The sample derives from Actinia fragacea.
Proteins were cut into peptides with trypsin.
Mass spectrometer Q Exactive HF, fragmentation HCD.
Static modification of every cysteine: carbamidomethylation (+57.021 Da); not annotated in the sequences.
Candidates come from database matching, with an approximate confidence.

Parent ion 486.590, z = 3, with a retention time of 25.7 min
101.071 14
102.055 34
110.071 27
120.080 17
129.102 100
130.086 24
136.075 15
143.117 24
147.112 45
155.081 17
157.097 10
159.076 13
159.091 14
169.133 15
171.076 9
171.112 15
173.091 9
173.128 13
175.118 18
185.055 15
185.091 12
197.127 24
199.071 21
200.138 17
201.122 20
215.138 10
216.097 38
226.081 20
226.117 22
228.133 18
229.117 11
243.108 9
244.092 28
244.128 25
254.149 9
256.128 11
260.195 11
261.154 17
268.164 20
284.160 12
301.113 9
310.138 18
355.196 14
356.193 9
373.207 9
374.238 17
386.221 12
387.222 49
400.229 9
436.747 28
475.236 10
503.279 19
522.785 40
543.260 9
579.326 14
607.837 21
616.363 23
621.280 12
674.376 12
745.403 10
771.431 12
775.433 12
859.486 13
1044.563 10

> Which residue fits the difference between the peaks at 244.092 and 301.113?
Peak-to-peak difference 57.021; matches glycine (G), residue mass 57.021.

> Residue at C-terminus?
K, that is, lysine.

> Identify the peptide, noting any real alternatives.
NEGLGQDKLELNK
ID confidence: high, 99%

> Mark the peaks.
101.071: immonium Q
102.055: immonium E
129.102: y1-H2O
130.086: y1-NH3
147.112: y1
216.097: a2
226.081: b2-H2O
228.133: internal-GLG
244.092: b2
244.128: y2-NH3
261.154: y2
301.113: b3
356.193: internal-GLGQ
374.238: y3
503.279: y4
522.785: y9^2
579.326: y10^2
607.837: y11^2
616.363: y5
859.486: y7
1044.563: y9

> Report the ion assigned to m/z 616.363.
For m/z 616.363, the assignment is y5: the last 5 residues (LELNK), charge 1+.

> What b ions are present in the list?
b2 and b3.